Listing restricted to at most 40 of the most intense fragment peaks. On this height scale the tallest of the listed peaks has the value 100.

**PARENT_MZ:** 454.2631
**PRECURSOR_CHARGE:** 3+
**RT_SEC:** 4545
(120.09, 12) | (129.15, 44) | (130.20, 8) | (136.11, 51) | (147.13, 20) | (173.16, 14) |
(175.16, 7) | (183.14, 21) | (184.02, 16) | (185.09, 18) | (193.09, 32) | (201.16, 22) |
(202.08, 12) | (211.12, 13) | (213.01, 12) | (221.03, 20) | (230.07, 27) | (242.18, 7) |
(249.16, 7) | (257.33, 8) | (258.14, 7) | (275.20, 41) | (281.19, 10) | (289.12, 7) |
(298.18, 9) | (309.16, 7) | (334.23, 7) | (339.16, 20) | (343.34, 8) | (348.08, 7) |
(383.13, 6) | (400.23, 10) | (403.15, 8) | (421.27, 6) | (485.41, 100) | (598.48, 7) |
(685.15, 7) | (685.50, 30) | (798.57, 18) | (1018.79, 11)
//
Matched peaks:
m/z 147.13: y1+ +K
m/z 275.20: y2+ +K
m/z 485.41: y4+ +PI
m/z 598.48: y5+ +I
m/z 685.50: y6+ +S
m/z 798.57: y7+ +L
m/z 1018.79: y9+ +GY
m/z 230.07: b2+ +ND
m/z 400.23: b4+ +IG
m/z 339.16: b6++ +YL
m/z 129.15: y1-H2O+
m/z 257.33: y2-H2O+
m/z 213.01: b2-NH3+
m/z 383.13: b4-NH3+
m/z 136.11: immonium Y
Proposed sequence: NDIGYLSIPIKK [0.99]
Modified residues: none; Molecular formula: C63H105N15O18; Calculated mass: 1359.7762 Da; Share of listed intensity explained: 58%; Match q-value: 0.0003; Protein: PSI domain-containing protein (AB1Y20_002843, A0AB34JA34); Location: 1946-1957; Protein's organism: Prymnesium parvum

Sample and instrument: Source species: Prymnesium parvum. The sample: strain: 12B1; material: lyophilized cell pellet; extract: tryptic peptides (urea/SDS lysate). Digested with trypsin. The peptide ions were fragmented by HCD; the mass spectrometer was Orbitrap Fusion. Expect fragment mass errors of up to 0.5 m/z.